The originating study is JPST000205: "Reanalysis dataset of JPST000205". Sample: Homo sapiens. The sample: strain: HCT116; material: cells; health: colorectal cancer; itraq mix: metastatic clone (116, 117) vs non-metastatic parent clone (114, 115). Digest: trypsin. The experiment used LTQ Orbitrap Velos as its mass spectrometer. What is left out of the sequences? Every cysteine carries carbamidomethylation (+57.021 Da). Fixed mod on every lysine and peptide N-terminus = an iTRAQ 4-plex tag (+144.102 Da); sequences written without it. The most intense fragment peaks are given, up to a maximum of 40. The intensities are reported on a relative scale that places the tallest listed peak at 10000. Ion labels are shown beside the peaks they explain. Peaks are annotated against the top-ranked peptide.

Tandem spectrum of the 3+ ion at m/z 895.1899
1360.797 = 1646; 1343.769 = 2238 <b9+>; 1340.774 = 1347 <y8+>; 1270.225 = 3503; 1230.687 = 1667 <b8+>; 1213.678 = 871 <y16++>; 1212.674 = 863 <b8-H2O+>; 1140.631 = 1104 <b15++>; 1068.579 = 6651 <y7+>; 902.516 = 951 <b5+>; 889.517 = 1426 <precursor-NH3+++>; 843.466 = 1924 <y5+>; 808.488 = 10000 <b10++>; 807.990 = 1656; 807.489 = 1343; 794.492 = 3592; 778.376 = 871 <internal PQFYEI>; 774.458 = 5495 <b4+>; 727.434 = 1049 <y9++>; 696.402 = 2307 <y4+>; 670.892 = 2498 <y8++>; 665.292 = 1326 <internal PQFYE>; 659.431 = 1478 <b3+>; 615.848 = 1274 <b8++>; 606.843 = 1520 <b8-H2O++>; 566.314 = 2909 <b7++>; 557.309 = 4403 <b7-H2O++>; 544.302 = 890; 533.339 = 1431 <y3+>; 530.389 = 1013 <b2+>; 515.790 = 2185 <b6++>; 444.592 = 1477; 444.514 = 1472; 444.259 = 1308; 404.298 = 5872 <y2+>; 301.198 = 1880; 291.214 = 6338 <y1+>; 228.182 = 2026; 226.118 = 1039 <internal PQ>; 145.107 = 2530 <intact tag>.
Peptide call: LKEDQQTVLKPQFYEIK
ID confidence: 0.99
Competing matches: nothing close
PTMs: only the fixed ones | Molecular formula: C113[13C]12H203N27[15N]4O33 | Calculated monoisotopic mass: 2682.5444 Da | Share of listed intensity explained: 78% | Neutral mass: 2682.548 Da | Order taken from the database: P11-Q12